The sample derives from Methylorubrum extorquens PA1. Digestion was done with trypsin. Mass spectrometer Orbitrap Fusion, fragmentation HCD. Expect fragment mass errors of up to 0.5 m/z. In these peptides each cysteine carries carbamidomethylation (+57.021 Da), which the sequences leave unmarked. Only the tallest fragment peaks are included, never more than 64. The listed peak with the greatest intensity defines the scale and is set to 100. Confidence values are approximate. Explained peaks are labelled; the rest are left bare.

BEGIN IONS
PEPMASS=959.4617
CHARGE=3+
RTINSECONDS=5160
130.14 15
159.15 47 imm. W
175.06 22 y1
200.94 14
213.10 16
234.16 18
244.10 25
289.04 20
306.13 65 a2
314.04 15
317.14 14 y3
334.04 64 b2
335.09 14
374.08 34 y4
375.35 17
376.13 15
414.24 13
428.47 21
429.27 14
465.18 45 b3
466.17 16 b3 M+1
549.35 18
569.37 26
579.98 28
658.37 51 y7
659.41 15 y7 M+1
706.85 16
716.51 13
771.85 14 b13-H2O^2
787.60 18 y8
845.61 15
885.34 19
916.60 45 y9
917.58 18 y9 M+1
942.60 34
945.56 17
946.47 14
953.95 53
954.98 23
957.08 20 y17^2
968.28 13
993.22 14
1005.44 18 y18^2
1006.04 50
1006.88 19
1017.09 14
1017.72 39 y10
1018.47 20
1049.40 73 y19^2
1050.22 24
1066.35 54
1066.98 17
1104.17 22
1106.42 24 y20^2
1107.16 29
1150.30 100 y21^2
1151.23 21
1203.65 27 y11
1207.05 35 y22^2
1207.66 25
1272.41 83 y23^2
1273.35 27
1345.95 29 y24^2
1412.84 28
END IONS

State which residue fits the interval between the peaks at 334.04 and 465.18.
The gap equals 131.14 and corresponds to methionine (M), which has a residue mass of 131.04.

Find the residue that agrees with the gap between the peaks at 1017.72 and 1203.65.
Between the peaks lies a gap of 185.93, matching tryptophan (W), for which the residue mass is 186.08.

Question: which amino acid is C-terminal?
Arginine, symbol R.

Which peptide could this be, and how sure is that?
1) WFMLSDSPPERDVIWTEEGVQGAAR | 0.99

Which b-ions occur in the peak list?
b2 and b3.